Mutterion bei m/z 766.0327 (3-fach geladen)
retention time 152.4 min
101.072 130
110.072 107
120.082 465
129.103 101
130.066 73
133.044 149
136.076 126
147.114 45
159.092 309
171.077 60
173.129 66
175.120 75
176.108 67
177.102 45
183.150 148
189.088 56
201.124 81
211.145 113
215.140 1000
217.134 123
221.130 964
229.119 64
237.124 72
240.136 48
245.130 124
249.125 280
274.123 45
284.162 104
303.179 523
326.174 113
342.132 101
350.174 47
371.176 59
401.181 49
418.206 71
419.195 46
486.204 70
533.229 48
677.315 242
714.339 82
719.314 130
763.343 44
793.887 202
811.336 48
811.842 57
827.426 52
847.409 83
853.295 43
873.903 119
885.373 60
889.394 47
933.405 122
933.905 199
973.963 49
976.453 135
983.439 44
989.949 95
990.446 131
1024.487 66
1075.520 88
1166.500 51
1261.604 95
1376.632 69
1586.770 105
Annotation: 175.12 is y1; 303.18 is y2; 418.21 is y3; 533.23 is y4; 719.31 is y5; 847.41 is y6; 976.45 is y7; 1075.52 is y8; 1261.60 is y9; 1376.63 is y10; 1586.77 is y12; 793.89 is y12++; 873.90 is y13++; 973.96 is y15++; 1024.49 is y16++; 249.13 is b2; 350.17 is b3; 401.18 is y3-NH3; 419.20 is b4-H2O; 221.13 is a2; 171.08 is internal TS-H2O; 173.13 is internal SL-CO; 183.15 is internal PL-CO; 189.09 is internal TS; 201.12 is internal SL; 211.15 is internal PL; 229.12 is internal LD; 274.12 is internal LC(+57.02); 326.17 is internal PLD; 371.18 is internal LC(+57.02)P; 486.20 is internal C(+57.02)PLD; 101.07 is imm Q; 120.08 is imm F; 133.04 is imm C(cam); 159.09 is imm W
Leading candidate: TFTSLC(+57.02)PLDWVEKWDDQR
Posterior probability: 0.99
Mods: carbamidomethylation on C6
Explained intensity: 60%
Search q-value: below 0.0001
From protein: Cytochrome c oxidase subunit (CAALFM_C604250WA, A0A1D8PQD5)
Residues: 55-72
Organism: Candida albicans
Precursor neutral mass: 2295.076 Da
Residues whose order the peaks leave open: T1-F2, S4-L5, P7-L8

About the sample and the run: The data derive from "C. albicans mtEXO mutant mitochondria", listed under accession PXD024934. The biological material was derived from Candida albicans. Proteins were proteolysed with trypsin. Mass spectrometer LTQ Orbitrap Elite, fragmentation HCD.